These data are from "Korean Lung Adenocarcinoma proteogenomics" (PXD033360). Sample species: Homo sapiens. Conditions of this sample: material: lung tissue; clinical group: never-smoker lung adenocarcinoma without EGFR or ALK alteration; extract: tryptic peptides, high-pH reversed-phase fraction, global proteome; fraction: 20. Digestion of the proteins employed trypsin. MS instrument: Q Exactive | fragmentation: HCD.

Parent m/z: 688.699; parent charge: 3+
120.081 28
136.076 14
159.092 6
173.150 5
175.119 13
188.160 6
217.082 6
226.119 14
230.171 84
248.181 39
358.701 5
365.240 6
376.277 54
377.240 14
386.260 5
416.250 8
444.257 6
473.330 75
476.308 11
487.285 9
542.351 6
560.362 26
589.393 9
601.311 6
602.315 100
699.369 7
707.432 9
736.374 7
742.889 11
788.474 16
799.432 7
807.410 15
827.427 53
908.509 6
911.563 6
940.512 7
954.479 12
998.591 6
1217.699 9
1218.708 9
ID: (tmt)-WADPQISESNFSPK(tmt) 99%
Modified residues: a TMT 6/10/11-plex tag on the N-terminus and a TMT 6/10/11-plex tag on K14 | Theoretical neutral mass: 2063.0730 Da | Cleavages seen: 11 of 13 | Protein's organism: Homo sapiens | Residues the ladder does not order: S7-E8, S9-N10
Explained peaks:
120.081 imm(F)
159.092 imm(W)
217.082 SE internal
226.119 PQ internal
230.171 whole tag
376.277 y1
416.250 b1
473.330 y2
487.285 b2
542.351 y3-H2O
560.362 y3
602.315 b3
699.369 b4
707.432 y4
799.432 a5
827.427 b5
908.509 y6
940.512 b6